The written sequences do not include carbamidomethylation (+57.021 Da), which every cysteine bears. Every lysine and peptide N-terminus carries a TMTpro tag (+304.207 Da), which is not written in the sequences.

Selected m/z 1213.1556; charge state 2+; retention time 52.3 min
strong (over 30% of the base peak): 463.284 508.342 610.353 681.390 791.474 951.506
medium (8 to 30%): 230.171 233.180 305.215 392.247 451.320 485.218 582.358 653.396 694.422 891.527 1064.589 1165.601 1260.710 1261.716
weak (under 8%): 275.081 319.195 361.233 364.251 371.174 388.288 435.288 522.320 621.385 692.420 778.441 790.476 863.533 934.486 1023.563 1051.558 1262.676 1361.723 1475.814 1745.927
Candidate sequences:
1) SAFAPICNPVLCPWGK [0.99]
Precursor error: +1.0 ppm
Bond coverage: 14 of 15
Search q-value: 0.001
Protein match: S-formylglutathione hydrolase (ESD, P10768)
Residues: 170-185
Species: Homo sapiens
Specificity: one end was not made by the enzyme
Order not shown by the fragments: P9-V10
Peak labels: y1 = 451.320 | y2 = 508.342 | y3 = 694.422 | y4 = 791.474 | y5 = 951.506 | y6 = 1064.589 | y8 = 1260.710 | b1 = 392.247 | b2 = 463.284 | b3 = 610.353 | b4 = 681.390 | b5 = 778.441 | b6 = 891.527 | b7 = 1051.558 | b8 = 1165.601 | b10 = 1361.723 | y5-NH3 = 934.486 | a1 = 364.251 | a2 = 435.288 | a3 = 582.358 | a4 = 653.396 | a6 = 863.533 | a7 = 1023.563 | int. CN = 275.081 | int. PIC = 371.174 | int. PICN = 485.218 | cleaved tag = 305.215 | y8+i = 1261.716

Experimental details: The material is from Homo sapiens. Sample details: material: cells; health: childhood B cell precursor acute lymphoblastic leukemia; extract: soluble protein after heat treatment; fraction: 56. Protein digestion was performed with trypsin. Note that the data were acquired on Q Exactive HF with HCD fragmentation.